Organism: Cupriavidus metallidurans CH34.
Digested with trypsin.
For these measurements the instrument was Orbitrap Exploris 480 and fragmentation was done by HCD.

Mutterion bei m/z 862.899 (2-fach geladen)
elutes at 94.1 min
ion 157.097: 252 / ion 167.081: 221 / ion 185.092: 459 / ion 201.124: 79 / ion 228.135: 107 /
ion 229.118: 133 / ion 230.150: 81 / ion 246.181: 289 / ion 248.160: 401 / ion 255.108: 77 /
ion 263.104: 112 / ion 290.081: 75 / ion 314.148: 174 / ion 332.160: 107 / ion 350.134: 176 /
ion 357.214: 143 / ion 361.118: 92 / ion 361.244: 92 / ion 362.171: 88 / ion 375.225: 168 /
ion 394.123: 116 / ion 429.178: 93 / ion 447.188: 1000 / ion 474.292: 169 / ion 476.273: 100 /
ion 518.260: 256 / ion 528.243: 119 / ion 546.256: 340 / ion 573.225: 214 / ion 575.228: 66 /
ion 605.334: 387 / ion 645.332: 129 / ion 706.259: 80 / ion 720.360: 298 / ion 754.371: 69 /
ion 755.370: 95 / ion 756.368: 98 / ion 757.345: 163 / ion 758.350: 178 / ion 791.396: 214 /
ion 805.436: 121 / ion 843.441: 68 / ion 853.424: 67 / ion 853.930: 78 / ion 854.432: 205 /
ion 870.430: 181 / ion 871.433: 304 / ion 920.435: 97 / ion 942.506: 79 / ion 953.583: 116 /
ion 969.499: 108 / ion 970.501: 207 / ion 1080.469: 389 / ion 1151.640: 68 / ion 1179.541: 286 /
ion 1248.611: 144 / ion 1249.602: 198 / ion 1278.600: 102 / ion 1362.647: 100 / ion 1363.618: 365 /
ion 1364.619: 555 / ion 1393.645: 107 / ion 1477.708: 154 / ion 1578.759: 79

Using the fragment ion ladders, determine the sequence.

From precursor m/z 862.899 and charge 2+, the neutral mass comes to 1723.783 Da.

y series read C-terminus first; origin at water plus a proton (19.018):
y2 246.181: +227.163 = perhaps K + V (order unknown)
y3 375.225: +129.044 = E
y4 474.292: +99.067 = V
y5 605.334: +131.042 = M
y6 720.360: +115.026 = possibly D
y7 791.396: +71.036 = A
y8 920.435: +129.039 = E
y9 1080.469: +160.034 = C(+57.02)
y10 1179.541: +99.072 = V
y11 1278.600: +99.059 = V
y12 1393.645: +115.045 = D
Gap between the last y ion and the whole peptide (MH+): 331.15 = a stretch that the mass alone does not identify

Reading the b ions from the N-terminus, with a proton (1.007) as the start:
b2 185.092: +184.085 = perhaps P + S (order unknown)
b3 332.160: +147.068 = F
b4 447.188: +115.028 = D
b5 546.256: +99.068 = V

Partial sequence: {184.085}FDVVC[Carbamidomethyl]EA{115.026}MVE{227.163}.

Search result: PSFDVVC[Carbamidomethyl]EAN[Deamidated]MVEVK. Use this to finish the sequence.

PS weighs 184.085, for the gap of 184.085.
N[Deamidated] weighs 115.027, for the gap of 115.026.
VK weighs 227.163, for the gap of 227.163.
Peptide mass: 1723.780 Da (calculated).

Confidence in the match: 99%
Assigned peaks:
ion	m/z
a2	157.097
b2-18	167.081
b2	185.092
int(VE-28)	201.124
int(VE)	229.118
y2	246.181
int(FD)	263.104
int(C[Carbamidomethyl]E)	290.081
b3-18	314.148
b3	332.160
int(SFD)	350.134
y3-18	357.214
int(C[Carbamidomethyl]EA)	361.118
int(FDV)	362.171
y3	375.225
b4-18	429.178
b4	447.188
y4	474.292
a5	518.260
b5-18	528.243
b5	546.256
y5	605.334
y6	720.360
y7	791.396
y8	920.435
y9	1080.469
y10	1179.541
y11	1278.600
y12	1393.645